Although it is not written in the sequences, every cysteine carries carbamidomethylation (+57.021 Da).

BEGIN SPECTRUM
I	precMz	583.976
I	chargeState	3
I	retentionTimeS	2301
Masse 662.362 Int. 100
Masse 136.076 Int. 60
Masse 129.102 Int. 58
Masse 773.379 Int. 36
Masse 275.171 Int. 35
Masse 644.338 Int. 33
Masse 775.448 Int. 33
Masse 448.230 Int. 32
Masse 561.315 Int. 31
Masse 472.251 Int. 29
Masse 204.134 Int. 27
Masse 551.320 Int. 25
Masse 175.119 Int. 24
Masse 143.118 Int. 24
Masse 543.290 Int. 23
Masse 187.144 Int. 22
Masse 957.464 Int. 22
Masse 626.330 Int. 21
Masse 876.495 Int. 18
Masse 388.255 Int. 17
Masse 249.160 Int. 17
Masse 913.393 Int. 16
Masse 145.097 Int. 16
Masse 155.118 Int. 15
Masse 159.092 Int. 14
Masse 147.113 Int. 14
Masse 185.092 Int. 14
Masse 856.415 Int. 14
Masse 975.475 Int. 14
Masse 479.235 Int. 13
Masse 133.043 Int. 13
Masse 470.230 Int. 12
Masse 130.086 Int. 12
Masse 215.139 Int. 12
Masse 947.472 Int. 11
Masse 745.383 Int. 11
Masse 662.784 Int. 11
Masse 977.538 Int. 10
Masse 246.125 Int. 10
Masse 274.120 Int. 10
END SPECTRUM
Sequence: RVTDATETTITISWR
Chance of being right: 99%
PTMs: none; Molecular formula: C75H124N22O26; Monoisotopic mass: 1748.9057 Da; Share of listed intensity explained: 57%; Species: Homo sapiens; Observed mass: 1748.906 Da
Annotation:
y5	662.362
b7	773.379
b6	644.338
y6	775.448
y3	448.230
y4	561.315
b4	472.251
y1	175.119
b5	543.290
int(TI-CO)	187.144
b9-H2O	957.464
b6-H2O	626.330
y7	876.495
imm W	159.092
b8-H2O	856.415
b9	975.475
b9-H2O^2	479.235
int(TI)	215.139
a7	745.383
y8	977.538
int(SW-CO)	246.125
int(SW)	274.120

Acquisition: Source species: Homo sapiens. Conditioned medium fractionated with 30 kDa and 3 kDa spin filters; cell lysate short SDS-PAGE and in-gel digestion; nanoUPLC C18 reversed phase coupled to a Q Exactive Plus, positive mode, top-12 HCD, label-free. The sample: strain: primary adipose-derived stem cells; medium: StemPro E8 serum- and albumin-free medium; time: 24 h preconditioning; method: nanoUPLC C18 reversed phase, Q Exactive Plus, positive mode, label-free. Fragmented by HCD.